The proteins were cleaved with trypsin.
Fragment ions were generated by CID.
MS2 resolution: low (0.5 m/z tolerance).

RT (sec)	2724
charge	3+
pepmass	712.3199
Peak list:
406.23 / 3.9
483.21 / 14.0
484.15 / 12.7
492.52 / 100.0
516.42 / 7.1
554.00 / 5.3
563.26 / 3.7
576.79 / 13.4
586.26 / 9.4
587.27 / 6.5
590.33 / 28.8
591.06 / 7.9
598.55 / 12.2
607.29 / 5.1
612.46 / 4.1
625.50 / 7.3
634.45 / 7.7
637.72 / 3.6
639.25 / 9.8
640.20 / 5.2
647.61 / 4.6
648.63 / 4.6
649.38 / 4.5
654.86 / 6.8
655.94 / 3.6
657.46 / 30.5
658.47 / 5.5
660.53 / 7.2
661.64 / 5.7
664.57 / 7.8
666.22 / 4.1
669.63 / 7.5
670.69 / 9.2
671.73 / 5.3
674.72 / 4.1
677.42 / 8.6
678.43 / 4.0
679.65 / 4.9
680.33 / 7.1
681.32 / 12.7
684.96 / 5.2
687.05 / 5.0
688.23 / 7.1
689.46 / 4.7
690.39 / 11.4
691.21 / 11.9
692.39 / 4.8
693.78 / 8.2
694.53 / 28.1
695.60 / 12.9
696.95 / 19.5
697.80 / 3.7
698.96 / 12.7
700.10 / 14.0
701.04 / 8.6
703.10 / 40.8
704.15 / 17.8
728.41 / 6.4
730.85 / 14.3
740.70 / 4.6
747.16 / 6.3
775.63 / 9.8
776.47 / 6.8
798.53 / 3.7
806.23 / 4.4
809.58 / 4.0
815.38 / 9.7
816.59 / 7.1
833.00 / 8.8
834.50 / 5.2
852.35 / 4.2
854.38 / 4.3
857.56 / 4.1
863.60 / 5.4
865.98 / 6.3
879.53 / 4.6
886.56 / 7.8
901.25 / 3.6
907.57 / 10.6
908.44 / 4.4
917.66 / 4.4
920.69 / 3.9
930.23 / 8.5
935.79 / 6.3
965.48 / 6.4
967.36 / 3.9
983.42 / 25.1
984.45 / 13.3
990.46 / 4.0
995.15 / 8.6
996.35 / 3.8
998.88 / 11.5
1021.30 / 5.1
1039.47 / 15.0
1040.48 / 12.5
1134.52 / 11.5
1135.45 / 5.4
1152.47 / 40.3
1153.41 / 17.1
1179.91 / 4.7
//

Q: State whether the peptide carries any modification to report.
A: Yes, the peptide is modified: oxidation on M17.

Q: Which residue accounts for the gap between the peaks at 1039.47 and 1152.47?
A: A residue mass of 113.08, that of leucine or isoleucine (L/I), matches the observed gap of 113.00.

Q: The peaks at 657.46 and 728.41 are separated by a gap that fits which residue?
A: The separation is 70.95, consistent with alanine (A) at residue mass 71.04.

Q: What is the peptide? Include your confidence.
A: YLESSSQEDIPASAAEM(ox)YK [99%]

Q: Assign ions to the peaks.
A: 492.52 y9²⁺; 1152.47 b10; 657.46 y5; 983.42 y9; 1153.41 b10 M+1; 1039.47 b9; 730.85 b14-H2O²⁺; 576.79 b10²⁺; 984.45 y9 M+1; 1040.48 b9 M+1; 1134.52 b10-H2O; 775.63 b15²⁺; 639.25 y5-H2O or a6; 815.38 y7; 586.26 y4; 670.69 y12²⁺; 995.15 b18²⁺; 930.23 y17²⁺; 728.41 y6; 658.47 y5 M+1; 1135.45 b10-H2O M+1; 406.23 b3